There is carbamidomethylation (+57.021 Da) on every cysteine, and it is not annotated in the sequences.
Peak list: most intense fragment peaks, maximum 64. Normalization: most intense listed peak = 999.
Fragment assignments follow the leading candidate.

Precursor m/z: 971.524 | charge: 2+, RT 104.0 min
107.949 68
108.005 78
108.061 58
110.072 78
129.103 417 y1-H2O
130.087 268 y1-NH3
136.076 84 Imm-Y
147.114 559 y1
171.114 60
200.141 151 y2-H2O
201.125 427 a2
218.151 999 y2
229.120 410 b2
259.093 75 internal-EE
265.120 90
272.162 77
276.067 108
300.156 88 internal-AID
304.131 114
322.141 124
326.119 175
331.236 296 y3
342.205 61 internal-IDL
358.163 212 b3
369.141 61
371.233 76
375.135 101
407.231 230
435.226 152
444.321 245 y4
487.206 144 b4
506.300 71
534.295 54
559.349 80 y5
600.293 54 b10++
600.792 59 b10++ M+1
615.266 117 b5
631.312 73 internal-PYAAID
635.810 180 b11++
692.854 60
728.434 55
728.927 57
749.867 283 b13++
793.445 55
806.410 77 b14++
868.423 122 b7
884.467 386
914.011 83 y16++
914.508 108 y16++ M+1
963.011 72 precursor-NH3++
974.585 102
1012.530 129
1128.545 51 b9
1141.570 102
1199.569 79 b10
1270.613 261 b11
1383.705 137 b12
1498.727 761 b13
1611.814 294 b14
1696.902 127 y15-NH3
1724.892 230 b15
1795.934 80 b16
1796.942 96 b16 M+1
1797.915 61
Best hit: DLEEQPRPYAAIDLIAK
Posterior probability: 99%
Modifications: none | Calculated mass: 1941.0207 Da | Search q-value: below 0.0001 | Protein: Zinc finger CHCC-type domain-containing protein (CAALFM_C208650WA, Q59Y38) | Protein positions: 78-94 | Protein's organism: Candida albicans | Neutral mass: 1941.033 Da

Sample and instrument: The sample was prepared from Candida albicans. Experimental condition: material: isolated mitochondria; extract: FASP trypsin digest. Proteins were subjected to digestion with trypsin. Acquired on LTQ Orbitrap Elite with HCD.